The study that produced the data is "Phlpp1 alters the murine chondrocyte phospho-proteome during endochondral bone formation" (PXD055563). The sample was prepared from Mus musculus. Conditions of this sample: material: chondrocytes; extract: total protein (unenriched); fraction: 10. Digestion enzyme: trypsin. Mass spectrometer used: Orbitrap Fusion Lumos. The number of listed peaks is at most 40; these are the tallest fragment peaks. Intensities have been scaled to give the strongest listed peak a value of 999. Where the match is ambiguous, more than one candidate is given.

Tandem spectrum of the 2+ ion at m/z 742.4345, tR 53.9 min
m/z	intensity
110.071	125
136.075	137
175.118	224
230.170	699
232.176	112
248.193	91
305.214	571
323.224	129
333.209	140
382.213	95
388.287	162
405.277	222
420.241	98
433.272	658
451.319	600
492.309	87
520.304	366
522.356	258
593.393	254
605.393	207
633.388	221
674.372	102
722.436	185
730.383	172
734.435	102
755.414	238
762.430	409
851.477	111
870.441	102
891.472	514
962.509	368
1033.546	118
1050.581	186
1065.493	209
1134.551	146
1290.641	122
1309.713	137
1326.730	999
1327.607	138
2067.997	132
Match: [TMTpro]-QSLEEAAK[TMTpro] [confident]
Mass error: +0.4 ppm | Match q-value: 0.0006 | Species: Mus musculus | Order taken from the database: none
Marked peaks: 451.319 is y_1+ | 522.356 is y_2+ | 593.393 is y_3+ | 722.436 is y_4+ | 851.477 is y_5+ | 433.272 is b_1+ | 520.304 is b_2+ | 633.388 is b_3+ | 762.430 is b_4+ | 891.472 is b_5+ | 962.509 is b_6+ | 1033.546 is b_7+ | 405.277 is a_1+ | 492.309 is a_2+ | 605.393 is a_3+ | 734.435 is a_4+ | 305.214 is intact tag